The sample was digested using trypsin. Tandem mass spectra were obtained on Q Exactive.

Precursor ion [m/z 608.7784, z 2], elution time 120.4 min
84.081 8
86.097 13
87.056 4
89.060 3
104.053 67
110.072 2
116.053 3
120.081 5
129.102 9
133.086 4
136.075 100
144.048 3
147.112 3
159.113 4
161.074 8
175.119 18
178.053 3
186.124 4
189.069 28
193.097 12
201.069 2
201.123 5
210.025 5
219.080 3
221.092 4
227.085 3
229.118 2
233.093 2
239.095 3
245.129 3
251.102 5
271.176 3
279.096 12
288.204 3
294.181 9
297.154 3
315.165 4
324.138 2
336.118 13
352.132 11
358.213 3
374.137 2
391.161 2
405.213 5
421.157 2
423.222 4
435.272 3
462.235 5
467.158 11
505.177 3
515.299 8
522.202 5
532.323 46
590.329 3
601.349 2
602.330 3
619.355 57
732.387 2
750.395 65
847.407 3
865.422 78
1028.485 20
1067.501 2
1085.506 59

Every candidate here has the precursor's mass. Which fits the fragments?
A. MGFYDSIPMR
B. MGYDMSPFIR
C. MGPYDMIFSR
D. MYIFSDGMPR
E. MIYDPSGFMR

B, i.e. MGYDMSPFIR. b and y ions matched: 4 for A, 12 for B, 4 for C, 2 for D and 3 for E.

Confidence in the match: 99%
Fragment matches: 175.12 is y(1); 288.20 is y(2); 435.27 is y(3); 532.32 is y(4); 619.36 is y(5); 750.40 is y(6); 865.42 is y(7); 1028.49 is y(8); 1085.51 is y(9); 189.07 is b(2); 352.13 is b(3); 467.16 is b(4); 271.18 is y(2)-NH3; 515.30 is y(4)-NH3; 601.35 is y(5)-H2O; 602.33 is y(5)-NH3; 732.39 is y(6)-H2O; 847.41 is y(7)-H2O; 1067.50 is y(9)-H2O; 161.07 is a(2); 324.14 is a(3); 193.10 is int GY-CO; 201.07 is int MS-H2O; 219.08 is int MS; 221.09 is int GY; 245.13 is int PF; 251.10 is int YD-CO; 279.10 is int YD; 336.12 is int GYD; 358.21 is int PFI; 86.10 is imm(L/I); 104.05 is imm(M); 120.08 is imm(F); 136.08 is imm(Y)